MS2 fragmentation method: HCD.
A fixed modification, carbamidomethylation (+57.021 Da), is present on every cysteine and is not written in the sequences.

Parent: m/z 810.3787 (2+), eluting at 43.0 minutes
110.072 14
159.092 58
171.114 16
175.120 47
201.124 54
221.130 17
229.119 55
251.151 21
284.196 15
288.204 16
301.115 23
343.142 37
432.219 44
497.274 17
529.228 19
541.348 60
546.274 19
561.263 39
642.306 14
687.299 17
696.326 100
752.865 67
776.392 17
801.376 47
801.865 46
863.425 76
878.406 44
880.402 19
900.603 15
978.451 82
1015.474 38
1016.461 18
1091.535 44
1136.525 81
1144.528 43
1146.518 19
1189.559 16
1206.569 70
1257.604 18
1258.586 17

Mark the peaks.
171.114	internal LG
175.120	y1
201.124	a2
229.119	b2
301.115	internal GQD
432.219	y3
529.228	b5
546.274	y9^2+
561.263	y4
642.306	b6
696.326	y12^2+
752.865	y13^2+
776.392	y6
801.376	prec-H2O^2+
801.865	prec-NH3^2+
863.425	y7
978.451	y8
1091.535	y9
1206.569	y10

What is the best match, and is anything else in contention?
DLGQDLDSSKEQER (99%)

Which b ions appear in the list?
b2, b5 and b6.

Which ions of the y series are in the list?
y1, y3, y4, y6, y7, y8, y9, y10, y12 and y13.

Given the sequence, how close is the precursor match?
Calculation gives m/z 810.3790, hence an error of -0.4 ppm.